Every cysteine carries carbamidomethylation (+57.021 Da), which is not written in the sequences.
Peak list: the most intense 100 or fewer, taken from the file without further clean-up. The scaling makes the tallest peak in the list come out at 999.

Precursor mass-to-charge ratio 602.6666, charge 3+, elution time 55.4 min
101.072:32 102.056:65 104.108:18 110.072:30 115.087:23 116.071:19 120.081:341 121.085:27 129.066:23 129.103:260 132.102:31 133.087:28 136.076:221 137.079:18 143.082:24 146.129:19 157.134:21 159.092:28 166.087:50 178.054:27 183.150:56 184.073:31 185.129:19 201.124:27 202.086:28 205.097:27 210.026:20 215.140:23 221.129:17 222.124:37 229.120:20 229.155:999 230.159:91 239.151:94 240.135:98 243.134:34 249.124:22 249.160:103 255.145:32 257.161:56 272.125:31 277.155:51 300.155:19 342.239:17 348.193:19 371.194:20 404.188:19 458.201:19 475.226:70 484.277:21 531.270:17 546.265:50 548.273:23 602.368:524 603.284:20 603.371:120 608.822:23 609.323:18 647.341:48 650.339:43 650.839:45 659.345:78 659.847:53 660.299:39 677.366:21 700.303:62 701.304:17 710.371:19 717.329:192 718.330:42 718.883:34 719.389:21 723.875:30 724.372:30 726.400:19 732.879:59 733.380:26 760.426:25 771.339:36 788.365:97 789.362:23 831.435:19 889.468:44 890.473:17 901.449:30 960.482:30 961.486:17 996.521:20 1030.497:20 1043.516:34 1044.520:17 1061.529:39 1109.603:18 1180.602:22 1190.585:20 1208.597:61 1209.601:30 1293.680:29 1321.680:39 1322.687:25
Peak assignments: [(101.07, "Imm-Q"), (102.06, "Imm-E"), (120.08, "Imm-F"), (121.09, "Imm-F isotope"), (132.10, "y1"), (229.16, "y2"), (230.16, "y2 isotope"), (239.15, "b2-H2O"), (240.14, "b2-NH3"), (257.16, "b2"), (342.24, "y3"), (608.82, "b10 2+"), (609.32, "b10 2+ isotope"), (650.34, "b11-H2O 2+"), (650.84, "b11-H2O 2+ isotope"), (659.35, "b11 2+"), (659.85, "b11 2+ isotope"), (723.88, "b12-H2O 2+"), (724.37, "b12-H2O 2+ isotope"), (732.88, "b12 2+"), (733.38, "b12 2+ isotope")]
Proposed peptide: KQPDTRITFETFLPI
Reliability: 99%
Mass error: +3.1 ppm
Share of listed intensity explained: 39%
Cleavages seen: 6 of 14
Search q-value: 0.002
Measured neutral mass: 1804.978 Da
Order not fixed by the main ion series: K1-Q2, P3-E10

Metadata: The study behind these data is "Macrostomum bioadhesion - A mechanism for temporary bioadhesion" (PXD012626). Sample from Macrostomum lignano. Sample conditions: strain: DV1; material: tail tissue; extract: deglycosylated. Enzyme used for proteolysis: Lys-N. Measured on Q Exactive (HCD).